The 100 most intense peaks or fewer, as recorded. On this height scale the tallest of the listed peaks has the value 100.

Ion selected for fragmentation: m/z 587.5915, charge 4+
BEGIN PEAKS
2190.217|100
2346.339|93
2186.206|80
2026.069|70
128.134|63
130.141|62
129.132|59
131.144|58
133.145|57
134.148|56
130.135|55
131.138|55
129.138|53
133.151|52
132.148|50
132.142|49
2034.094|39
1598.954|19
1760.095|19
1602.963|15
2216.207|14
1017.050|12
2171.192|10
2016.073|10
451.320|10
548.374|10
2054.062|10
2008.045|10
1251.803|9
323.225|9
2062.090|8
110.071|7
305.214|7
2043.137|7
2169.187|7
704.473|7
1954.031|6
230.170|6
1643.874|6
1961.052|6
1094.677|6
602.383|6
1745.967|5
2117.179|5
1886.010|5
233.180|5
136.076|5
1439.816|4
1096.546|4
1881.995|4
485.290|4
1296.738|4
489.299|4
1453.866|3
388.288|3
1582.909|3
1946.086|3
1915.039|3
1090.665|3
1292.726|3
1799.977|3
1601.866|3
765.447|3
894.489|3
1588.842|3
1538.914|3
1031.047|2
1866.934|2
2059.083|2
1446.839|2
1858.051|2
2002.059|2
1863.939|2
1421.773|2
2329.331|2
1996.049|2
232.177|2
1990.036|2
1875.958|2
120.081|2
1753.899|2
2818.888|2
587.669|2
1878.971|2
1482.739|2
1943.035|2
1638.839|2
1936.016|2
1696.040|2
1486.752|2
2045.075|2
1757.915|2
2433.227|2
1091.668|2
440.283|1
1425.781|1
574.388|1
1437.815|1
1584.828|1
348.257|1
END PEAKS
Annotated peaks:
451.320: y1 +K[TMTpro]
548.374: y2 +P
704.473: y3 +R
1251.803: y5 +K[TMTpro]D
1453.866: y7 +SD
485.290: y7 3+
1582.909: y8 +E
1745.967: y9 +Y
1946.086: y11 +SL
489.299: b2 +[TMTpro]-PS
602.383: b3 +L
765.447: b4 +Y
894.489: b5 +E
1096.546: b7 +SD
1643.874: b9 +K[TMTpro]D
1799.977: b10 +R
574.388: a3
136.076: imm. Y
305.214: tag ion
128.134: reporter ion
129.132: reporter ion
129.138: reporter ion
130.135: reporter ion
130.141: reporter ion
131.138: reporter ion
131.144: reporter ion
132.142: reporter ion
132.148: reporter ion
133.145: reporter ion
133.151: reporter ion
134.148: reporter ion
ID: [TMTpro]-PSLYESDK[TMTpro]DRPK[TMTpro]
Estimated confidence: very likely, 90%
Modifications: a TMTpro tag on the N-terminus, a TMTpro tag on K8 and a TMTpro tag on K12
Formula: C86[13C]21H174N20[15N]6O31
Theoretical neutral mass: 2346.3365 Da
Precursor error: +0.2 ppm
Cleavages seen: 9 of 11
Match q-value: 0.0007
Measured neutral mass: 2346.337 Da
Residues the ladder does not order: S6-D7, K8-D9

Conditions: Source species: Rattus norvegicus. Proteolytic enzyme: trypsin. The data come from Q Exactive HF.